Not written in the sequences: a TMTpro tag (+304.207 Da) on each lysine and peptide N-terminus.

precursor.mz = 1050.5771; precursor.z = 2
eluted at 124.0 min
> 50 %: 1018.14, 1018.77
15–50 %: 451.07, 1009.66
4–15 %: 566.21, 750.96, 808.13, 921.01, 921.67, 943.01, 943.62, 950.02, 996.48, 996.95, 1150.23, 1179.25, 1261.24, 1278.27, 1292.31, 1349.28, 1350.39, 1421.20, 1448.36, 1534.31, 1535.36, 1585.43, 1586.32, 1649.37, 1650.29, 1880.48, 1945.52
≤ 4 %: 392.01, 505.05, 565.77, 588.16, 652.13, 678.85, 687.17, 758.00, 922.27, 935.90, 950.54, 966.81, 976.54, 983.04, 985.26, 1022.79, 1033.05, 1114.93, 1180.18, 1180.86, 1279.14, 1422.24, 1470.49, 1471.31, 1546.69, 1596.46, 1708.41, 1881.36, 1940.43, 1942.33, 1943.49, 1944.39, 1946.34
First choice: SLM(ox)VAQNDIEIDK
Confidence: 99%
PTMs: oxidation on M3
Elemental formula: C78[13C]14H156N18[15N]4O30S
Precursor error: -1.6 ppm
Matched intensity: 44%
Cleavages seen: 9 of 12
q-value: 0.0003
Labelled peaks: 451.07: y1, 808.13: y4, 1150.23: y7, 1278.27: y8, 1349.28: y9, 1448.36: y10, 392.01: b1, 505.05: b2, 652.13: b3, 750.96: b4, 1179.25: b8, 1292.31: b9, 1649.37: b12, 1018.14: y6-18, 1261.24: y8-17, 922.27: a6, 1180.18: b8 iso1, 1279.14: y8 iso1, 1350.39: y9 iso1, 1650.29: b12 iso1

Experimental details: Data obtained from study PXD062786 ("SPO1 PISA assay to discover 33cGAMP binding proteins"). Sample source (organism): Bacillus phage SPO1. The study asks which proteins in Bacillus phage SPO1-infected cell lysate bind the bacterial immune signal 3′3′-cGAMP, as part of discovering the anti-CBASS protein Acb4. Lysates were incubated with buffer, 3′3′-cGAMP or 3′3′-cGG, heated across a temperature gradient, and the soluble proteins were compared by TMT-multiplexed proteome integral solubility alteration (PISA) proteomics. The sample: material: phage-infected cell lysate; extract: soluble protein after heat treatment (PISA); multiplexed conditions: buffer control, 3′3′-cGAMP 200 µM, 3′3′-cGG 200 µM; heat gradient 48–58 °C. The peptides come from proteins digested with trypsin. For these measurements the instrument was Orbitrap Eclipse and fragmentation was done by CID. MS2 resolution: low (0.5 m/z tolerance).